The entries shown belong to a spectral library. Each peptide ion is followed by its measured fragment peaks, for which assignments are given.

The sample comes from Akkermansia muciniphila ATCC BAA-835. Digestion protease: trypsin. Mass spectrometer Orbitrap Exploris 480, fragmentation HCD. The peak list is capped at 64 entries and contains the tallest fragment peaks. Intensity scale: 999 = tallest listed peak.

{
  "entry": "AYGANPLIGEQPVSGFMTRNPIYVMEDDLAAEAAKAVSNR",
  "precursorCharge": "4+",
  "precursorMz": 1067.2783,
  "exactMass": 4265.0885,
  "mz_array": [129.102, 136.076, 207.113, 211.145, 235.107, 243.108, 287.103, 292.128, 324.228, 325.187, 363.167, 376.195, 406.171, 432.187, 460.181, 477.209, 510.292, 544.296, 546.299, 557.233, 600.836, 638.353, 670.317, 674.395, 687.345, 745.427, 783.405, 800.432, 816.472, 895.948, 919.491, 945.514, 948.228, 948.478, 948.730, 957.804, 976.968, 986.489, 1016.551, 1051.525, 1061.563, 1063.292, 1063.530, 1075.817, 1087.584, 1088.564, 1088.873, 1094.205, 1137.557, 1151.250, 1156.227, 1171.352, 1171.666, 1193.922, 1200.658, 1201.617, 1231.608, 1232.588, 1263.968, 1302.314, 1315.693, 1434.058, 1434.521, 1576.772],
  "intensity_array": [84, 141, 152, 139, 131, 98, 106, 265, 85, 115, 119, 120, 84, 232, 217, 327, 81, 86, 211, 142, 130, 119, 219, 132, 211, 138, 146, 292, 206, 80, 85, 185, 188, 383, 407, 79, 182, 141, 226, 339, 87, 92, 85, 96, 218, 215, 107, 115, 181, 90, 999, 142, 128, 293, 80, 84, 78, 166, 468, 138, 83, 170, 139, 126],
  "label": ["", "Y immonium", "a2+", "internal PL", "b2+", "internal GAN", "", "b3+", "internal PLI", "internal NPL", "b4+", "y3+", "internal YGAN", "", "b5-NH3+", "b5+", "internal PLIGE", "y11++", "y5+", "b6-NH3+", "y12++", "internal PLIGEQ", "b7-NH3+", "y6+", "b7+", "y7+", "b8-NH3+", "b8+", "y8+", "", "", "y9+", "", "", "", "", "y18++", "b10+", "y10+", "y29+++", "", "", "", "", "y11+", "", "", "y30+++", "", "", "y32+++", "", "", "y33+++", "y12+", "", "y34+++", "", "y35+++", "", "y13+", "", "", "y29++"]
}
P(correct): 99%